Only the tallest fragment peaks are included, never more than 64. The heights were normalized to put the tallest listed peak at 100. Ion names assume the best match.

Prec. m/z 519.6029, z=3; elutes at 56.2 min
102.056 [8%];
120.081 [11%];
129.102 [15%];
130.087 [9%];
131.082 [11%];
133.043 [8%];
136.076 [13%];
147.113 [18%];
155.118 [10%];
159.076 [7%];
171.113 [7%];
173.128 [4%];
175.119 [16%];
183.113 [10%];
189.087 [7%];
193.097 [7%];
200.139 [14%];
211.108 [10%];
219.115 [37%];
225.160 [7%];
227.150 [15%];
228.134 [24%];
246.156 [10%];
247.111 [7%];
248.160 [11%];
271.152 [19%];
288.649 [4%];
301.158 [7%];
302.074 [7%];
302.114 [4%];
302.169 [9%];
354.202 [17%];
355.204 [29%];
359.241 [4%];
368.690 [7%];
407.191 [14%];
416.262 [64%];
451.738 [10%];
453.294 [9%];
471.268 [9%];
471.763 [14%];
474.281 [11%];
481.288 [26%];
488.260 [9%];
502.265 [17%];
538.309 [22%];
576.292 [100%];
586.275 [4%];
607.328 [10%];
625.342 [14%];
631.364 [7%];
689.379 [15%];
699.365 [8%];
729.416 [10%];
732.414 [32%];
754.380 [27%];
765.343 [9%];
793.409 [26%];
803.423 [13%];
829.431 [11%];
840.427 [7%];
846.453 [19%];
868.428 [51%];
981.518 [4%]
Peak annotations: {"102.056": "imm(E)", "133.043": "imm(C(cam))", "171.113": "IG internal", "175.119": "y1", "200.139": "NI-CO internal", "228.134": "NI internal", "246.156": "y2", "271.152": "b2", "288.649": "y5++", "359.241": "y3", "368.690": "b7-H2O++", "416.262": "y4", "453.294": "a4", "481.288": "b4", "538.309": "b5", "576.292": "y5", "607.328": "b6-H2O", "625.342": "b6", "689.379": "y6", "754.380": "b7", "803.423": "y7", "840.427": "a8", "868.428": "b8", "981.518": "b9"}
Candidate: RNPIGSENIC[Carbamidomethyl]GLAR
How sure: 99%
Molecular formula: C63H109N23O21S
Error: -1.3 ppm
Precursor neutral mass: 1555.787 Da
Order not shown by the fragments: R1-N2, P3-I4

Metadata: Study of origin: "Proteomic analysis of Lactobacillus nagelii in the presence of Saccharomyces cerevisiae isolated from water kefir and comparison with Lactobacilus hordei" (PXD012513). Proteolysis was carried out with trypsin. The instrument in this experiment was Q Exactive HF; ions were fragmented by HCD.